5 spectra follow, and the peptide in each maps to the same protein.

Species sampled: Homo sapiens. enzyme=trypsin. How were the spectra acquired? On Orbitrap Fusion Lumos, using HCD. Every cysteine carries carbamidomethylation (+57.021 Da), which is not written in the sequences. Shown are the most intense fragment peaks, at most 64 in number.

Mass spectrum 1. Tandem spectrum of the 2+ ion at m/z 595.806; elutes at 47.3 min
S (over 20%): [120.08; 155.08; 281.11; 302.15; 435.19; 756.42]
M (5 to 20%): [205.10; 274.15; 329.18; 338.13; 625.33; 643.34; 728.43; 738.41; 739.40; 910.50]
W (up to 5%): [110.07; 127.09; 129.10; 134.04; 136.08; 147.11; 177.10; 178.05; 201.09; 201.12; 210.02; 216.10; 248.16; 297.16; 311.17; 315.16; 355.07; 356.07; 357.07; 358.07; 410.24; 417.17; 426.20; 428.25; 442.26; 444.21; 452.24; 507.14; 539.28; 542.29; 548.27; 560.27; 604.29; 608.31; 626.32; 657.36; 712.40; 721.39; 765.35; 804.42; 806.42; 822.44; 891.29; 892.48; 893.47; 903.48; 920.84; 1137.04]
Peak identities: 134.04 = y1 +D | 281.11 = y2 +F | 338.13 = y3 +G | 435.19 = y4 +P | 548.27 = y5 +I | 329.18 = b3 +KAE | 428.25 = b4 +V | 542.29 = b5 +N | 643.34 = b6 +T | 756.42 = b7 +I | 910.50 = b9 +PG | 417.17 = y4-H2O | 311.17 = b3-H2O | 410.24 = b4-H2O | 625.33 = b6-H2O | 626.32 = b6-NH3 | 738.41 = b7-H2O | 739.40 = b7-NH3 | 892.48 = b9-H2O | 893.47 = b9-NH3 | 728.43 = a7 | 127.09 = int PG-CO | 155.08 = int PG | 177.10 = int GF-CO | 201.09 = int AE | 205.10 = int GF | 216.10 = int NT | 297.16 = int VNT-H2O | 302.15 = int PGF | 315.16 = int VNT | 444.21 = int EVNT | 120.08 = F immonium
Putative peptide: KAEVNTIPGFD (prob. 99%)

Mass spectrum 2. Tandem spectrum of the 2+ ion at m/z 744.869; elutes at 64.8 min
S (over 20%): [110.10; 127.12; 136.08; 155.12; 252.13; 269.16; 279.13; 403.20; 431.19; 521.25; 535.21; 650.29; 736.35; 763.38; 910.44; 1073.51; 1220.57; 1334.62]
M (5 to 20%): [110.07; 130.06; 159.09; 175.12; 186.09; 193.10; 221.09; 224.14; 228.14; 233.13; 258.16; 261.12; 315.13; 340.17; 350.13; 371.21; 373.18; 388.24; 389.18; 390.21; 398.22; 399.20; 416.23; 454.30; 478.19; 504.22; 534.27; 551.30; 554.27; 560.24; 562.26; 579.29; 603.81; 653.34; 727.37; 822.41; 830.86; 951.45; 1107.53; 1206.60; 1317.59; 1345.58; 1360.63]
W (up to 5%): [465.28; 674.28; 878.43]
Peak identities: 175.12 = y1 +R | 390.21 = y3 +NT | 521.25 = y4 +M | 650.29 = y5 +E | 763.38 = y6 +L | 910.44 = y7 +F | 1073.51 = y8 +Y | 1220.57 = y9 +F | 1334.62 = y10 +N | 155.12 = b1 +(+26.02)-K | 269.16 = b2 +N | 416.23 = b3 +F | 579.29 = b4 +Y | 373.18 = y3-NH3 | 504.22 = y4-NH3 | 1317.59 = y10-NH3 | 252.13 = b2-NH3 | 398.22 = b3-H2O | 399.20 = b3-NH3 | 562.26 = b4-NH3 | 822.41 = b6-NH3 | 951.45 = b7-NH3 | 127.12 = a1 | 388.24 = a3 | 551.30 = a4 | 736.35 = precursor-NH3++ | 136.08 = Y immonium
Putative peptide: (+26.02)-KNFYFLEMNTR (prob. 90%)

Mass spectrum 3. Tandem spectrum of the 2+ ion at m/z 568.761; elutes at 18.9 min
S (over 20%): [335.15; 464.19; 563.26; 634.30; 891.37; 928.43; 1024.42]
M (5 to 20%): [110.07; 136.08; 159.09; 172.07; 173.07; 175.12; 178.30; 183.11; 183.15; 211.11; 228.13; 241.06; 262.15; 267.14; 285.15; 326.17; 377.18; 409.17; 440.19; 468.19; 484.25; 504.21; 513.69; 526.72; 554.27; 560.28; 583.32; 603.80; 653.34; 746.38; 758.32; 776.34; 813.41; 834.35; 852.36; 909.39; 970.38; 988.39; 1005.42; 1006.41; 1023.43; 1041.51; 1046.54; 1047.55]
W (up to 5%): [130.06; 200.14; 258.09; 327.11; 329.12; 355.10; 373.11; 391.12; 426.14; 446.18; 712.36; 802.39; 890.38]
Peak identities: 175.12 = y1 +R | 335.15 = y2 +C | 464.19 = y3 +E | 563.26 = y4 +V | 634.30 = y5 +A | 852.36 = y6 +W(+31.99) | 909.39 = y7 +G | 1023.43 = y8 +N | 228.13 = b2 +IN | 285.15 = b3 +G | 446.18 = y3-H2O | 834.35 = y6-H2O | 891.37 = y7-H2O | 1005.42 = y8-H2O | 1006.41 = y8-NH3 | 211.11 = b2-NH3 | 267.14 = b3-H2O | 200.14 = a2 | 172.07 = int NG | 159.09 = W immonium
Putative peptide: INGW(+31.99)AVECR (prob. 90%)

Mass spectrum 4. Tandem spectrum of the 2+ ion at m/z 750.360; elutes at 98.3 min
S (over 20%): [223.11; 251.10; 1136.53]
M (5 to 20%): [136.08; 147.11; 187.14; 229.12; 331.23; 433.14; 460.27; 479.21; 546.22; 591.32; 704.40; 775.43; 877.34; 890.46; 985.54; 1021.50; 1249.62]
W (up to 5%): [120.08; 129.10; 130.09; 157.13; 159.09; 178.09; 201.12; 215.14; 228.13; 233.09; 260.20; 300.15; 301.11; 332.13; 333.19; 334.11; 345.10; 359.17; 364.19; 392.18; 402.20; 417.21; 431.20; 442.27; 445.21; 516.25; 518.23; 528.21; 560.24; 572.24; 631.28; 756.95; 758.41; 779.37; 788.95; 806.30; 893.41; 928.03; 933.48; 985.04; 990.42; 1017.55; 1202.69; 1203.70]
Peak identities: 147.11 = y1 +K | 260.20 = y2 +I | 331.23 = y3 +A | 460.27 = y4 +E | 591.32 = y5 +M | 704.40 = y6 +I | 775.43 = y7 +A | 890.46 = y8 +D | 1021.50 = y9 +M | 1136.53 = y10 +N(+0.98) | 1249.62 = y11 +L | 251.10 = b2 +SY | 364.19 = b3 +L | 479.21 = b4 +N(+0.98) | 129.10 = y1-H2O | 130.09 = y1-NH3 | 442.27 = y4-H2O | 758.41 = y7-NH3 | 233.09 = b2-H2O | 223.11 = a2 | 201.12 = int LN(+0.98)-CO | 229.12 = int LN(+0.98) | 300.15 = int DAI | 332.13 = int MEA | 392.18 = int YLN(+0.98) | 431.20 = int MDAI | 433.14 = int N(+0.98)MDA | 445.21 = int AIME | 136.08 = Y immonium
Putative peptide: SYLN(+0.98)MDAIMEAIK (prob. 99%)

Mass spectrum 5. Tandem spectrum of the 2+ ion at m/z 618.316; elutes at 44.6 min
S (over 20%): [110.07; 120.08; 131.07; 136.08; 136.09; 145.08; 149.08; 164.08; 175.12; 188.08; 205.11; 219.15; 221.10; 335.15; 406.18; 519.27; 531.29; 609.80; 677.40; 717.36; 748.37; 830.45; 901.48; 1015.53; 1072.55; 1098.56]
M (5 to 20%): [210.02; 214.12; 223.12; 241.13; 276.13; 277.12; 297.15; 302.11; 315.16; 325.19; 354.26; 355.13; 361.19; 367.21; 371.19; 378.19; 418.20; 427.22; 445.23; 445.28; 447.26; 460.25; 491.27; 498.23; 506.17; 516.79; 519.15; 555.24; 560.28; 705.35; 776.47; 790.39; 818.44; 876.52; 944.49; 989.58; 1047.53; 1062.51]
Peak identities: 175.12 = y1 +R | 418.20 = y3 +NE | 531.29 = y4 +L | 717.36 = y5 +W | 830.45 = y6 +L | 901.48 = y7 +A | 1015.53 = y8 +N | 1072.55 = y9 +G | 164.08 = b1 +(+26.02)-H | 221.10 = b2 +G | 335.15 = b3 +N | 406.18 = b4 +A | 519.27 = b5 +L | 705.35 = b6 +W | 818.44 = b7 +L | 136.09 = a1 | 378.19 = a4 | 491.27 = a5 | 609.80 = precursor-NH3++ | 110.07 = H immonium
Putative peptide: (+26.02)-HGNALWLNER (prob. 85%); something else (prob. 15%)

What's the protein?
Propionyl-CoA carboxylase alpha chain, mitochondrial (PCCA, P05165).

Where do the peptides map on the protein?
SYLNMDAIMEAIK (120-132), KAEVNTIPGFD (186-196), HGNALWLNER (279-288), KNFYFLEMNTR (343-353), INGWAVECR (391-399).

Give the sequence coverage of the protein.
The covered part amounts to 54 of 728 residues (7%).